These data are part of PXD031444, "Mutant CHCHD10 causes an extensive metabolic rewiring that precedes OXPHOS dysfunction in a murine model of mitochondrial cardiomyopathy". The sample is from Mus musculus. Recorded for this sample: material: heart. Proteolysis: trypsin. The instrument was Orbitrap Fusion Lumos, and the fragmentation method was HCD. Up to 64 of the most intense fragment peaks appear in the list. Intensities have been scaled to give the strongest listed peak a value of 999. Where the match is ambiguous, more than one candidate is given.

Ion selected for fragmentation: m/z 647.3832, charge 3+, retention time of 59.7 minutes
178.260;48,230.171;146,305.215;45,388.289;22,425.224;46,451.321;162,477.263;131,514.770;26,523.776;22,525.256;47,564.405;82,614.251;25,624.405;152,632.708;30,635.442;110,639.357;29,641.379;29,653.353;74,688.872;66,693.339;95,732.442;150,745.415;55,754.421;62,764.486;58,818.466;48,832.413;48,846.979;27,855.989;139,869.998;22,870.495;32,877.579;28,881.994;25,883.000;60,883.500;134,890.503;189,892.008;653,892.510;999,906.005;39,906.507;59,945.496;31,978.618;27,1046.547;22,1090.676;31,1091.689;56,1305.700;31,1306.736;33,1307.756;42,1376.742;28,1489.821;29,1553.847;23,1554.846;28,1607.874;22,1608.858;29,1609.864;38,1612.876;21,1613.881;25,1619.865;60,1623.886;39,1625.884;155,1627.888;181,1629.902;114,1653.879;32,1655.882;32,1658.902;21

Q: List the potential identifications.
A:
1. (+304.21)-GDTDRLTLEALK(+304.21) (99%)

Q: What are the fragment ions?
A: 451.321 is y1, 564.405 is y2, 635.442 is y3, 764.486 is y4, 978.618 is y6, 624.405 is y8^2, 732.442 is y10^2, 477.263 is b2, 693.339 is b4, 425.224 is b5^2, 1305.700 is b9, 653.353 is b9^2, 1376.742 is b10, 688.872 is b10^2, 1489.821 is b11, 745.415 is b11^2, 832.413 is b5-NH3, 945.496 is b6-NH3, 1046.547 is b7-NH3, 523.776 is b7-NH3^2, 641.379 is p-H2O^3, 305.215 is intact tag

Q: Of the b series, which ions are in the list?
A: b2, b4, b5, b9, b10 and b11.

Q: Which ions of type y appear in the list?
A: y1, y2, y3, y4, y6, y8 and y10.